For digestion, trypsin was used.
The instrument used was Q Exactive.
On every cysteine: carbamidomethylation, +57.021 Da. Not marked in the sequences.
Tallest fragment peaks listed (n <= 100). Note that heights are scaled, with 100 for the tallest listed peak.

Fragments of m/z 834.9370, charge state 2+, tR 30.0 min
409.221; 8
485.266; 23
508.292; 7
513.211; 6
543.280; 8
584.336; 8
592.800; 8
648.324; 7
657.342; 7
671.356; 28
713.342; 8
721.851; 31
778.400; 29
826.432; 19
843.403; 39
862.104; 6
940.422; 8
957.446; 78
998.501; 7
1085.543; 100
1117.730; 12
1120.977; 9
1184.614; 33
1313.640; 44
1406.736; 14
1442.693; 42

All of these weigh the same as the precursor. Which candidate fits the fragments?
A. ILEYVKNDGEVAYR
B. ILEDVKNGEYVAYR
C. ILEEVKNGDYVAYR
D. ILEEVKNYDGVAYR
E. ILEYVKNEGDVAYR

C

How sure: almost certain, 99%
Interpreted peaks:
409.221 → y3
485.266 → b4
508.292 → y4
543.280 → y9++
584.336 → b5
592.800 → y10++
648.324 → y11-H2O++
657.342 → b12-H2O++
671.356 → y5
713.342 → y12-NH3++
721.851 → y12++
778.400 → y13++
826.432 → prec-NH3++
843.403 → y7
940.422 → y8-NH3
957.446 → y8
998.501 → b9
1085.543 → y9
1184.614 → y10
1313.640 → y11
1442.693 → y12